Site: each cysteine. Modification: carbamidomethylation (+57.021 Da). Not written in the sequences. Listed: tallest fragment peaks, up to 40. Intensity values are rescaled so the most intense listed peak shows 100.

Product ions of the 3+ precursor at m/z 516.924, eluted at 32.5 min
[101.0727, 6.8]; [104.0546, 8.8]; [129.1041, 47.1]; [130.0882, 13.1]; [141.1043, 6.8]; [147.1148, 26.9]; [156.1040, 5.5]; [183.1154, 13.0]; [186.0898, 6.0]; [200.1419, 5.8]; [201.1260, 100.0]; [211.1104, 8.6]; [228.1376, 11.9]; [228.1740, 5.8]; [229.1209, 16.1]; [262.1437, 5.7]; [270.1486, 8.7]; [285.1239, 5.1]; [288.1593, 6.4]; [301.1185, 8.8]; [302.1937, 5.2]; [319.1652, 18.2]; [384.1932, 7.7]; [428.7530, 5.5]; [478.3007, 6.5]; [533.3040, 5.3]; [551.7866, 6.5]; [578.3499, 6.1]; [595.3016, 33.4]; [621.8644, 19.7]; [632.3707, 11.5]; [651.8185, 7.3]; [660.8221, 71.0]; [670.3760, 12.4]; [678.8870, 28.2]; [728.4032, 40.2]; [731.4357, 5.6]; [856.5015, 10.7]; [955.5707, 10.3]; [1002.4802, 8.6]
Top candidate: DIMSQSRPVTDGDK (90%)
Formula: C62H105N19O25S
Calculated mass: 1547.7250 Da
Bond coverage: 6 of 13
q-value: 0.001
Protein match: Signal peptide peptidase SppA (sppA, A0AAW9K6V7)
Residues: 205-218
Neutral mass: 1547.750 Da
Residues whose order the peaks leave open: D1-I2, Q5-D11
Ion assignments:
ion	m/z
Q immonium	101.0727
M immonium	104.0546
y1-H2O	129.1041
y1-NH3	130.0882
y1	147.1148
a2	201.1260
b2-H2O	211.1104
b2	229.1209
y2	262.1437
y3	319.1652
y10(2+)	551.7866
y11(2+)	595.3016
y12-H2O(2+)	651.8185
y12(2+)	660.8221
Probable second peptide in the scan: DGQVVDVTAK/2 at m/z 516.28, with b3 301.1185, y5 533.3040, y6 632.3707, y7 731.4357

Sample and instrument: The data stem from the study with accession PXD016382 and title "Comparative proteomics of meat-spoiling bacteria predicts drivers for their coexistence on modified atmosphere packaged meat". The digesting enzyme was trypsin. The instrument in this experiment was Q Exactive HF-X; ions were fragmented by HCD.